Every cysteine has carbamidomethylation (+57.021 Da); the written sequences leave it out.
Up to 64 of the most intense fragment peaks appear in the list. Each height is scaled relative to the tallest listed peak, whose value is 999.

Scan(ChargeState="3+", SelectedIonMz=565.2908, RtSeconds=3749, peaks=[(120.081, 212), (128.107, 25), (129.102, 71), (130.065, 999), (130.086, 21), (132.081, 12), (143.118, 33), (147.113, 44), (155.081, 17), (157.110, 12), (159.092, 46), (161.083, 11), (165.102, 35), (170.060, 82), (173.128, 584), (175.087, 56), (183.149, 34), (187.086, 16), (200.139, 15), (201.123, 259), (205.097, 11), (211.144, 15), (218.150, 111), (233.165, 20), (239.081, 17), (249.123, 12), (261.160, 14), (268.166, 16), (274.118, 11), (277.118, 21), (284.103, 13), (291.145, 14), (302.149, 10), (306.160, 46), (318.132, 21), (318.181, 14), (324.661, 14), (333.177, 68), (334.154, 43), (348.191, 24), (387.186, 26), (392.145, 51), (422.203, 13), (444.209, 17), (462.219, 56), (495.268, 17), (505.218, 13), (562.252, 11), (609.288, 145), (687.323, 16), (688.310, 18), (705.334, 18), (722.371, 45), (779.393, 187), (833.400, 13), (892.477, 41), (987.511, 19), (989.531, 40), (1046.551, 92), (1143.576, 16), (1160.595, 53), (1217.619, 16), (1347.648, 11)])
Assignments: {"F immonium": 120.081, "y1-H2O": 129.102, "y1-NH3": 130.086, "y1": 147.113, "internal GP": 155.081, "W immonium": 159.092, "a2": 173.128, "internal PL-CO": 183.149, "y2-H2O": 200.139, "b2": 201.123, "internal PL": 211.144, "y2": 218.150, "internal LF-CO": 233.165, "internal FE-CO": 249.123, "internal LF": 261.160, "internal GPL": 268.166, "internal FE": 277.118, "internal FW-CO": 306.160, "internal GLF": 318.181, "y3": 333.177, "internal FW": 334.154, "b3": 348.191, "internal FED": 392.145, "y4-H2O": 444.209, "y4": 462.219, "y9 2+": 495.268, "internal FWNG": 505.218, "y5": 609.288, "b6-H2O": 687.323, "b6-NH3": 688.310, "b6": 705.334, "y6": 722.371, "y7": 779.393, "y8": 892.477, "y9": 989.531, "y10": 1046.551, "y11-NH3": 1143.576, "y11": 1160.595}
Peptide candidates:
#1 TVFWNGPLGLFEDAK (prob. 99%)
Precursor error: -0.3 ppm; Matched intensity: 63%; From protein: Phosphoglycerate kinase (pgk, B5Y8I0); Organism: Coprothermobacter proteolyticus; Precursor neutral mass: 1692.851 Da

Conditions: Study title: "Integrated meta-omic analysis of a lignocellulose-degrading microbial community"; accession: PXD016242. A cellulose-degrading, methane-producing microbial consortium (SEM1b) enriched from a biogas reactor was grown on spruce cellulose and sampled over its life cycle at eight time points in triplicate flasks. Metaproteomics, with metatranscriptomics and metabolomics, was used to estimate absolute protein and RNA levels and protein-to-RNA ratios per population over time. Protease for the digest: trypsin. MS/MS on Q Exactive, fragmentation by HCD.